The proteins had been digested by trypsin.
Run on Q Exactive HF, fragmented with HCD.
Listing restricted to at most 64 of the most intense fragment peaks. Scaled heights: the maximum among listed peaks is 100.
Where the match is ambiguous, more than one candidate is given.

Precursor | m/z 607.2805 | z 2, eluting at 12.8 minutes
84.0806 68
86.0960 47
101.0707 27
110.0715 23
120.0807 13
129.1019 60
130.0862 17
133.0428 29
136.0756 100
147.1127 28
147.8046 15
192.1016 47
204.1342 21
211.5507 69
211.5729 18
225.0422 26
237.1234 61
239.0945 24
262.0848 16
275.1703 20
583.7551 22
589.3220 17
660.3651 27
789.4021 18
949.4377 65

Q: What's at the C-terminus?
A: K, that is, lysine.

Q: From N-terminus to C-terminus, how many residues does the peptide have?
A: A total of 11 residues.

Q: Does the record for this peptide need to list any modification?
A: Yes. Modification list: carbamidomethylation on C3.

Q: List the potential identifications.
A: YTC(cam)EATNVAGK (0.99)

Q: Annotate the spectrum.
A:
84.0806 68 Imm-K-NH3
86.0960 47 ?
101.0707 27 ?
110.0715 23 ?
120.0807 13 ?
129.1019 60 y1-H2O
130.0862 17 y1-NH3
133.0428 29 Imm-C(cam)
136.0756 100 Imm-Y
147.1127 28 y1
147.8046 15 ?
192.1016 47 ?
204.1342 21 y2
211.5507 69 ?
211.5729 18 ?
225.0422 26 ?
237.1234 61 a2
239.0945 24 ?
262.0848 16 internal TC(cam)
275.1703 20 y3
583.7551 22 ?
589.3220 17 y6
660.3651 27 y7
789.4021 18 y8
949.4377 65 y9

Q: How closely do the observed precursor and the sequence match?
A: The mass error is +1.6 ppm, as the calculated m/z is 607.2795.